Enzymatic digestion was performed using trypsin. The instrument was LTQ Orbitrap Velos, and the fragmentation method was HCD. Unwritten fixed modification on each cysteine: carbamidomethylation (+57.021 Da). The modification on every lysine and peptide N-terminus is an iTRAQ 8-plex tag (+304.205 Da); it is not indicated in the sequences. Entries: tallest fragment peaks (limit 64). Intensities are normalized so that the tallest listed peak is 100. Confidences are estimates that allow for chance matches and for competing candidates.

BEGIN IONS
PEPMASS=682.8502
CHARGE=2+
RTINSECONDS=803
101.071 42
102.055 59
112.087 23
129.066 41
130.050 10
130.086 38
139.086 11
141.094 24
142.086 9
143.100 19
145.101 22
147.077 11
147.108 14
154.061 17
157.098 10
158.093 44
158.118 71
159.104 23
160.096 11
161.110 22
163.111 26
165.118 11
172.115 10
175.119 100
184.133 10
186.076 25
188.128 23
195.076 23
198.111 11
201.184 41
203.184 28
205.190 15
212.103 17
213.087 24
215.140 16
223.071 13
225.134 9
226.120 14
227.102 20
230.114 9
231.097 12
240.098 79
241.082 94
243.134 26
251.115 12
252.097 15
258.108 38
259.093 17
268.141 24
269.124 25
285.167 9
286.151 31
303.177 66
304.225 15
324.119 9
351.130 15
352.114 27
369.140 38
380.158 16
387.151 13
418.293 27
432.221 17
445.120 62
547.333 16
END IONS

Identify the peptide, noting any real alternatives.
{"IEEQEEQR": "99%"}

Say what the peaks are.
101.071 [Imm-Q], 102.055 [Imm-E], 112.087 [Imm-R-NH3], 158.093 [y1-NH3], 175.119 [y1], 285.167 [y2-H2O], 286.151 [y2-NH3], 303.177 [y2], 418.293 [b1], 432.221 [y3], 547.333 [b2]

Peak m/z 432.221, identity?
The signal at m/z 432.221 corresponds to y3, namely the last 3 residues (EQR), charge 1+.

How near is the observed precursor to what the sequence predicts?
Calculated m/z 682.8516 implies an error of -2.0 ppm.

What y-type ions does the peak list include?
y1, y2 and y3.

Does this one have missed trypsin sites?
No.